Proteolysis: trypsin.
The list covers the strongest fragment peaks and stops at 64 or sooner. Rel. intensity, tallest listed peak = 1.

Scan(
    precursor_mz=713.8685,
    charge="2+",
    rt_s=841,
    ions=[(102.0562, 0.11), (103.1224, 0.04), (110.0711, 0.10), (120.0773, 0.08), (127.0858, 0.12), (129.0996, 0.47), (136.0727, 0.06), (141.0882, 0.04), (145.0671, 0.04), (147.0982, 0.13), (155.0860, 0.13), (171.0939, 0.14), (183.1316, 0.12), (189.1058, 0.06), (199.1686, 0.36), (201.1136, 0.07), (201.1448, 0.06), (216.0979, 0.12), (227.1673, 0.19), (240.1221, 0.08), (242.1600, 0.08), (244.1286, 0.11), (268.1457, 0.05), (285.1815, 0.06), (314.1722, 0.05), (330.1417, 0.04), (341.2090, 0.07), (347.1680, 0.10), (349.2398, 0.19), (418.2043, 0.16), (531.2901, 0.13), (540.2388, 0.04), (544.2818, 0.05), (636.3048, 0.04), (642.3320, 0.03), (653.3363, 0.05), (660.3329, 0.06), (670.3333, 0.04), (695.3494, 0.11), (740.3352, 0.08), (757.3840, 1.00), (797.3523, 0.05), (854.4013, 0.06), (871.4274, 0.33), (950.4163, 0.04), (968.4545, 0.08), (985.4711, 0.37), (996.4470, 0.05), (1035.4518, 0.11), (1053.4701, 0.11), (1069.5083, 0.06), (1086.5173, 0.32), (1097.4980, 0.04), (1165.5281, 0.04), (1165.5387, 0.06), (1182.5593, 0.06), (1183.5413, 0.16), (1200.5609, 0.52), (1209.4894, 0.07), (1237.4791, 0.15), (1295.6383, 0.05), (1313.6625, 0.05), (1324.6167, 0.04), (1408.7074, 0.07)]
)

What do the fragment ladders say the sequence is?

Precursor m/z 713.8685, charge 2+, neutral mass 1425.722 Da.

y series, reading in from the C-terminus, initial value water plus a proton (19.018):
y? 347.1680: +328.1502 = a gap, not read here
y? 418.2043: +71.0363 = A
y? 531.2901: +113.0858 = L/I
y? 660.3329: +129.0428 = E
y? 757.3840: +97.0511 = P
y? 871.4274: +114.0434 = N
y? 985.4711: +114.0437 = N
y? 1086.5173: +101.0462 = T
y? 1200.5609: +114.0436 = N
Subtract the last y ion from the whole peptide (MH+): 226.17 = a gap consistent with L/I + L/I

These singly charged ions give only part of the sequence: [226.17 Da]NTNNPELA[328.1502 Da]. Leu and Ile weigh the same, so both are written L.

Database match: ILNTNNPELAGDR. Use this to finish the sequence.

The gap of 226.17 is IL, calculated 226.168.
The gap of 328.1502 is GDR, calculated 328.150.
Whole peptide: calculated 1425.721 Da, measured 1425.722.

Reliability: 0.99
Fragment annotation: y7+ = 757.3840, y11+ = 1200.5609, y9+ = 985.4711, y8+ = 871.4274, y10+ = 1086.5173, y4+ = 418.2043, y11-NH3+ = 1183.5413, y5+ = 531.2901, int NT = 216.0979, immonium E = 102.0562, y3+ = 347.1680, y11-H2O+ = 1182.5593, y6+ = 660.3329, y8-NH3+ = 854.4013, int ELA = 314.1722, y12-H2O+ = 1295.6383, y3-NH3+ = 330.1417